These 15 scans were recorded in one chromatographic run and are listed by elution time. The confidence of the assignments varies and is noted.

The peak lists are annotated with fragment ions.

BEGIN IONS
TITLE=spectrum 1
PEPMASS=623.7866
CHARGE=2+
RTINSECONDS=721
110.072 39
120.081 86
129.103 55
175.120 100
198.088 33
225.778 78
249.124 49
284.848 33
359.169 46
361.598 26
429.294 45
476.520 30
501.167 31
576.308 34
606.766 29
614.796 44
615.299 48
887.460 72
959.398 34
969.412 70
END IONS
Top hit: no reliable match

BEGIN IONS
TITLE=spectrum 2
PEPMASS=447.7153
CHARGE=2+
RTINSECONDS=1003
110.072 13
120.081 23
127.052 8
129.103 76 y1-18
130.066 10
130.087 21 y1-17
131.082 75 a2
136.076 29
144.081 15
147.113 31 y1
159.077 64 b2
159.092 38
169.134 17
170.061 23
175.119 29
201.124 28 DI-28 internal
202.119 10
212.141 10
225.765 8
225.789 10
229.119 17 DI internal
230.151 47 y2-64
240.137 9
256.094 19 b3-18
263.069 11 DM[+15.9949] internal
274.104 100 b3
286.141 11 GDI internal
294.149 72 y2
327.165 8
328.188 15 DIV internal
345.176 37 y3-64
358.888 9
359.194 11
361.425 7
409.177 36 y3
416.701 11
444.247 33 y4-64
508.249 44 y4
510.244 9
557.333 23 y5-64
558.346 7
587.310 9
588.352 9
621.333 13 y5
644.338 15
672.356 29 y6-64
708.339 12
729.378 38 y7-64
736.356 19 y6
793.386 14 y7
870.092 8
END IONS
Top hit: TGDIVDM[+15.9949]K (99%)
Modified residues: oxidation on M7
Calculated monoisotopic mass: 893.4164 Da
Mass error: -0.4 ppm

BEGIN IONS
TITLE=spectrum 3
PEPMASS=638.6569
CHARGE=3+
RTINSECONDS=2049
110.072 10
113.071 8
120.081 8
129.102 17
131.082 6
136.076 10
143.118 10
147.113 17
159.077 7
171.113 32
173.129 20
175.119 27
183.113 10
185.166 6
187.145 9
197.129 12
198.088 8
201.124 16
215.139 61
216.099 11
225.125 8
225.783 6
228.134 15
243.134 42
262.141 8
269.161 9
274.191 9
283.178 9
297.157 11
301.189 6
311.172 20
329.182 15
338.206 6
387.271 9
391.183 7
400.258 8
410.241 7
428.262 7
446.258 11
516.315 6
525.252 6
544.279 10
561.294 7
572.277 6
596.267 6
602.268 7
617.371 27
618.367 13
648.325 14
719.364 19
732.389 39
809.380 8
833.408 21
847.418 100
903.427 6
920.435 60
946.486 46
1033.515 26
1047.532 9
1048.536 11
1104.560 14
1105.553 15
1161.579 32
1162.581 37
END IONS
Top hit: no confident match
A peptide near this m/z would explain some peaks: LGGTVDDTELVR, 2+, precursor 637.83. Ions: 171.113 -> b2 | 175.119 -> y1 | 228.134 -> b3 | 329.182 -> b4 | 387.271 -> y3 | 516.315 -> y4 | 732.389 -> y6 | 847.418 -> y7 | 946.486 -> y8 | 1047.532 -> y9 | 1104.560 -> y10 | 1161.579 -> y11

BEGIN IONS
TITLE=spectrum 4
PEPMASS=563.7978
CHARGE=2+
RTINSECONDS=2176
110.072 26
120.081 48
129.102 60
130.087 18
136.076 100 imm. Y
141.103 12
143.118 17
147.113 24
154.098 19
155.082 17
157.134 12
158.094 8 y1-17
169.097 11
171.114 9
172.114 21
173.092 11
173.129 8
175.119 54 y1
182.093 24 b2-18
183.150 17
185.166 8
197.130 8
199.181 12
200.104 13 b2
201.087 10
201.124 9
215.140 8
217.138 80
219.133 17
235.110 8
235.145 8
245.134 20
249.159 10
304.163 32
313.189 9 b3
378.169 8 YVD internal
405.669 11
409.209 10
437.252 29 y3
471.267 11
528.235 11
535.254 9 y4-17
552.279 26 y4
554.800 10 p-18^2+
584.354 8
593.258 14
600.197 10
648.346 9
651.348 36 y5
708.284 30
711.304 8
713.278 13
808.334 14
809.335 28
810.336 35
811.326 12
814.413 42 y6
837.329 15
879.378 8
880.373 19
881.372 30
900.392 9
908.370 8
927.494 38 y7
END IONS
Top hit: QALYVDYVR (95%)
Modified residues: none
Calculated monoisotopic mass: 1125.5819 Da
Mass error: -0.7 ppm

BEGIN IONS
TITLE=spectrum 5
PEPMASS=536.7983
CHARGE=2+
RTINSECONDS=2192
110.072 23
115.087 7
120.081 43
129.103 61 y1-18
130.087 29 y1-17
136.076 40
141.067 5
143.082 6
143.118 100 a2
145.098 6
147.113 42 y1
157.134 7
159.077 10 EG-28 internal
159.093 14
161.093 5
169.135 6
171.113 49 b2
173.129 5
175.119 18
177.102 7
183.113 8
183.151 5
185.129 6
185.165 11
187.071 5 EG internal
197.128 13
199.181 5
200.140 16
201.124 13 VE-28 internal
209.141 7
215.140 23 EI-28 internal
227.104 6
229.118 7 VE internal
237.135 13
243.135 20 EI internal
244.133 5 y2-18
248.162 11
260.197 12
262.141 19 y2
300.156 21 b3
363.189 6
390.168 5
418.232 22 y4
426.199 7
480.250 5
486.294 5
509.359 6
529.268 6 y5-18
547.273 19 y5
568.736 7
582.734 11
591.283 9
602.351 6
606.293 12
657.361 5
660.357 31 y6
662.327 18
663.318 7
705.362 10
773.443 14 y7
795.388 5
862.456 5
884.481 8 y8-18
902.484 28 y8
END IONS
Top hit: AVEILEGVDK (99%)
Modified residues: none
Calculated monoisotopic mass: 1071.5812 Da
Mass error: +0.8 ppm

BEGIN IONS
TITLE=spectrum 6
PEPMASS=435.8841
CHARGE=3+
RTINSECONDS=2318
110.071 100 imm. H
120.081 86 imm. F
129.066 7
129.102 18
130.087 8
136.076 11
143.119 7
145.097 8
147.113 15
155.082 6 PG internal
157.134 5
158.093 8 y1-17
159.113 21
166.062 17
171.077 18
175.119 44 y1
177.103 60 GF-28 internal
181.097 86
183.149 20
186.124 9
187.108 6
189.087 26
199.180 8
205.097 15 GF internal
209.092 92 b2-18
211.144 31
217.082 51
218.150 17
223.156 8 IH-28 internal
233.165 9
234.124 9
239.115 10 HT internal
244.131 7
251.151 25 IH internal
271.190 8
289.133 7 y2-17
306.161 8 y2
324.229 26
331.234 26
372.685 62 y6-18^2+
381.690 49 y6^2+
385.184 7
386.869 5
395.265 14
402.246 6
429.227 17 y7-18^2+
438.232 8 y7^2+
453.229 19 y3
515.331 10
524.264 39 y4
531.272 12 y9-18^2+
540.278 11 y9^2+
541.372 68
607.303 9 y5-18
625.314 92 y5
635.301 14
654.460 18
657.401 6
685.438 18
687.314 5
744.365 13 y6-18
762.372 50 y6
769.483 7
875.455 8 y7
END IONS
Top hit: EPGFIHTAFMR (99%)
Modified residues: none
Calculated monoisotopic mass: 1304.6336 Da
Mass error: -2.4 ppm
Likely interfering peptide: TDIPILAK, 2+, precursor 435.77. Ions: 147.113 -> y1 | 217.082 -> b2 | 218.150 -> y2 | 331.234 -> y3 | 541.372 -> y5 | 654.460 -> y6 | 769.483 -> y7

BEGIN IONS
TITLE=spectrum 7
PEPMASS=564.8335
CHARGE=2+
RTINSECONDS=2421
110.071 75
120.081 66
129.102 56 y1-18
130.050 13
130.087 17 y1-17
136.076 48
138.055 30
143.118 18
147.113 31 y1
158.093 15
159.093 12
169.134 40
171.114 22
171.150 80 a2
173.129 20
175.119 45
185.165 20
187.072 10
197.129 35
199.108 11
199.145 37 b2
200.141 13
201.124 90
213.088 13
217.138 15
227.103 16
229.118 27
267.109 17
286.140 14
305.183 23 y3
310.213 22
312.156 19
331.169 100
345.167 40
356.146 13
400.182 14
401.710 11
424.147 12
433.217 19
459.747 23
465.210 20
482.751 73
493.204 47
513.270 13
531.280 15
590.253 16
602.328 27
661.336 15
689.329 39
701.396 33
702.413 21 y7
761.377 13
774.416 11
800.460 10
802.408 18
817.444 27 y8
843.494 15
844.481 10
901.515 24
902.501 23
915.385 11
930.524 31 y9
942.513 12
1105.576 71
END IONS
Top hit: VVIDGNLITGK (90%)
Modified residues: none
Calculated monoisotopic mass: 1127.6550 Da
Mass error: -2.3 ppm
Likely interfering peptide: DITVVAGVEAR, 2+, precursor 565.31. Ions: 175.119 -> y1 | 229.118 -> b2 | 602.328 -> y6 | 701.396 -> y7 | 800.460 -> y8 | 901.515 -> y9

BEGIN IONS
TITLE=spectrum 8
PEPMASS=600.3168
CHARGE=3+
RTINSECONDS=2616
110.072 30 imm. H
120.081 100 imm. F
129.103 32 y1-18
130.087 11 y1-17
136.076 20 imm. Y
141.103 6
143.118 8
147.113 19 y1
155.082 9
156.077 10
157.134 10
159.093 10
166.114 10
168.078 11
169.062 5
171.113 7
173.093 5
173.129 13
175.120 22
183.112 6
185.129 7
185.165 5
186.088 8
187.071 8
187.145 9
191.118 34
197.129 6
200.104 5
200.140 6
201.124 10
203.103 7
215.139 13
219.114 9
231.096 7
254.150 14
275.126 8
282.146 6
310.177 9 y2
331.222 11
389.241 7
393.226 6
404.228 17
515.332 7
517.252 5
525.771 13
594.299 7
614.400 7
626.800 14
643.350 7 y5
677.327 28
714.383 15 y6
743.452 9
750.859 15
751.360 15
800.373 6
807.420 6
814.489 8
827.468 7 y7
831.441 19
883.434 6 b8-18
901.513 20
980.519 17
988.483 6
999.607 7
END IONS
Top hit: LFHETTATALAYGIYK (90%)
Modified residues: none
Calculated monoisotopic mass: 1797.9301 Da
Mass error: -0.9 ppm

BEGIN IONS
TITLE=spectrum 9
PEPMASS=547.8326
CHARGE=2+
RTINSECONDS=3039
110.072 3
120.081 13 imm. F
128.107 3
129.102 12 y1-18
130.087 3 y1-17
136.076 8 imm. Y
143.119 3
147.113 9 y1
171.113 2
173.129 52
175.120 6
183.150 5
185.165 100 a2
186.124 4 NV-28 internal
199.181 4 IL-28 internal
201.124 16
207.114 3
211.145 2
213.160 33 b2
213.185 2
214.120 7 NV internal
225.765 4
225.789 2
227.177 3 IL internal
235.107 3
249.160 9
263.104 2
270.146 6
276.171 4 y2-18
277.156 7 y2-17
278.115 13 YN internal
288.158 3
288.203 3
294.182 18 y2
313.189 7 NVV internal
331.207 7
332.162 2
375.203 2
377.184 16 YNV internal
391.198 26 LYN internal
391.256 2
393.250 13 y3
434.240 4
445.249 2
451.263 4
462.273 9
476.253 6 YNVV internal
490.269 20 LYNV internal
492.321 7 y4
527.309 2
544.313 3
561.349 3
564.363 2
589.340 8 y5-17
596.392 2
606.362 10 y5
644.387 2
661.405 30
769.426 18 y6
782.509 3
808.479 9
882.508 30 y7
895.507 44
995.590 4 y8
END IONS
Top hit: VILYNVVFK (99%)
Modified residues: none
Calculated monoisotopic mass: 1093.6536 Da
Mass error: -2.7 ppm

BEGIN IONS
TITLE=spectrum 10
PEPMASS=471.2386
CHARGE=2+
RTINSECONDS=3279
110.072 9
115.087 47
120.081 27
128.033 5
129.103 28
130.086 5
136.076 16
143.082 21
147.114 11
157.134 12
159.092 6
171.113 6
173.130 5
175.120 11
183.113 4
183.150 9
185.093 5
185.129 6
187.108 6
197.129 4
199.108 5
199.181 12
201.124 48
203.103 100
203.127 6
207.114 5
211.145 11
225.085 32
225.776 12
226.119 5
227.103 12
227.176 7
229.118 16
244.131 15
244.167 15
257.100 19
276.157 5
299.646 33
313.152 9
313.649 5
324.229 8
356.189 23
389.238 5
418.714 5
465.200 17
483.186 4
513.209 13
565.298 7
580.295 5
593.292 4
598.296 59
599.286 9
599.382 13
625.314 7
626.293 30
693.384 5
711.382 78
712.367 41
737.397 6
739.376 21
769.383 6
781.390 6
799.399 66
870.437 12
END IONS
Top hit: unknown

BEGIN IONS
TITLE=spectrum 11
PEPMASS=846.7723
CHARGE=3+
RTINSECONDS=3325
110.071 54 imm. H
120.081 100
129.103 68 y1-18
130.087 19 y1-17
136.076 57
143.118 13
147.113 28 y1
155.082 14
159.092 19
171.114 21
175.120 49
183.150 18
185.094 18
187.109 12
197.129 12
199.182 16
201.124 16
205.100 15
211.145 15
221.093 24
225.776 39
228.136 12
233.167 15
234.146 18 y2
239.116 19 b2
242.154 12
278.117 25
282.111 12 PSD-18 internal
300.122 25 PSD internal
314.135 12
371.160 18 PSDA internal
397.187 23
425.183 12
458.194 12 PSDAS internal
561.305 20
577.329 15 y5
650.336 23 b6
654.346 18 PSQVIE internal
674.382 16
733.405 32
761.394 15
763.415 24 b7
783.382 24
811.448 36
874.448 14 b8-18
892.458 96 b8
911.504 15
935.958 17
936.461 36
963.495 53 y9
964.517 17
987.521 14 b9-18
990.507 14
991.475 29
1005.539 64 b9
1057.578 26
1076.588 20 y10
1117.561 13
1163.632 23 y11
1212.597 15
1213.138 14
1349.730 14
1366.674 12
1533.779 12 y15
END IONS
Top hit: THPSQVIEIPSDASLADTVETLSK (90%)
Modified residues: none
Calculated monoisotopic mass: 2537.2861 Da
Mass error: +3.5 ppm

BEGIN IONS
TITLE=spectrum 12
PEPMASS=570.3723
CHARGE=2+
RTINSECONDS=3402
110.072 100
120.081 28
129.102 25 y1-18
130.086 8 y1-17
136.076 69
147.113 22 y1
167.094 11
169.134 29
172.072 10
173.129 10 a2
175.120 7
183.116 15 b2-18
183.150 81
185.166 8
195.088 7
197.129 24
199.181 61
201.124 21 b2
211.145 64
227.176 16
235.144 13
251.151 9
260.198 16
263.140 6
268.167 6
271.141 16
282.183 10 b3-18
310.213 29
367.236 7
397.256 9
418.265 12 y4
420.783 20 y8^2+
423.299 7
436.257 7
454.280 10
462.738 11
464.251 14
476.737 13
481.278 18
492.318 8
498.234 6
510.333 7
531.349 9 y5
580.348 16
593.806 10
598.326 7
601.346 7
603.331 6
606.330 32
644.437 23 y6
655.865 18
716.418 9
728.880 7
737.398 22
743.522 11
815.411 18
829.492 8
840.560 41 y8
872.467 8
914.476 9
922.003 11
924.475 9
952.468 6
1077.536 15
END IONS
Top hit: ISVPVIISLAK (95%)
Modified residues: none
Calculated monoisotopic mass: 1138.7325 Da
Mass error: -2.2 ppm

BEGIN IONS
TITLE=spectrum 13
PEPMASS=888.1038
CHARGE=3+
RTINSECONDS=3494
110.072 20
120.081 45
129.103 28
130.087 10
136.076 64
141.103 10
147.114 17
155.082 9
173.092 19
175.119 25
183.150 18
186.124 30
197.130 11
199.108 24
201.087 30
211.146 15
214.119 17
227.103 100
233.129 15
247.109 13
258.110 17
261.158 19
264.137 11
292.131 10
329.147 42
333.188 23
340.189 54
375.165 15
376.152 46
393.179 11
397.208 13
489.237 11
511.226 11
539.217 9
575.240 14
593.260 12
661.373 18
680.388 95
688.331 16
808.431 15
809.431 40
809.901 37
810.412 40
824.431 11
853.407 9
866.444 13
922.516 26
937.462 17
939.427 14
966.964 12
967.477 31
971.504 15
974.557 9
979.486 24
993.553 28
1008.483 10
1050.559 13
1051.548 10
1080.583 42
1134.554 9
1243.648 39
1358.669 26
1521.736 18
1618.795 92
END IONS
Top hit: none found

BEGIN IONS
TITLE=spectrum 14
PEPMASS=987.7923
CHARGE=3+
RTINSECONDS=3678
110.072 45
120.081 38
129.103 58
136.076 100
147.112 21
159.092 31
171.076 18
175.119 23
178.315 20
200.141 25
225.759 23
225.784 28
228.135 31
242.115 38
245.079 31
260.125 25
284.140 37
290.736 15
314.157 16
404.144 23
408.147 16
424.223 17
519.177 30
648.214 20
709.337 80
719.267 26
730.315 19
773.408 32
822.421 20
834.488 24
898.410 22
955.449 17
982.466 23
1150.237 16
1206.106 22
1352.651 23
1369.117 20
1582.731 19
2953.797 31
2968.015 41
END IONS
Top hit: unknown

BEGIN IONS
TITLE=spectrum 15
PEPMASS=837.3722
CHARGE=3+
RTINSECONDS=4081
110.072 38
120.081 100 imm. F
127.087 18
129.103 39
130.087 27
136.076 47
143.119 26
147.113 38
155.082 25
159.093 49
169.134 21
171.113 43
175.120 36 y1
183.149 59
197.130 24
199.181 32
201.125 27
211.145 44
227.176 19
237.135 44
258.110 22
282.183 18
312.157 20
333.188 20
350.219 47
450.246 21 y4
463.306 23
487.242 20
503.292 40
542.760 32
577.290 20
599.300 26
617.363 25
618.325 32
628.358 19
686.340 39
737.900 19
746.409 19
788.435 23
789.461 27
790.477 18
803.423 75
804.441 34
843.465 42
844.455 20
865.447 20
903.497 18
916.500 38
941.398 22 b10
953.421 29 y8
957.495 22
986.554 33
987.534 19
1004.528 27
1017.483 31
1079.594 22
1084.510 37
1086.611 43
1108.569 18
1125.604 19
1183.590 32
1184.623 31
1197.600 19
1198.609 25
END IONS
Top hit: APDPEGDSTAVQEFLENMEGAFR (55%)

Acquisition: Taxon: Triticum aestivum. The sample: material: protoplasts; genotype: transient expression of TaSGT1-GFP; treatment: bait TaSGT1-GFP; time: 16 h after transfection; extract: immunoprecipitation eluate. Digestion enzyme: trypsin. Peptide fragmentation: HCD.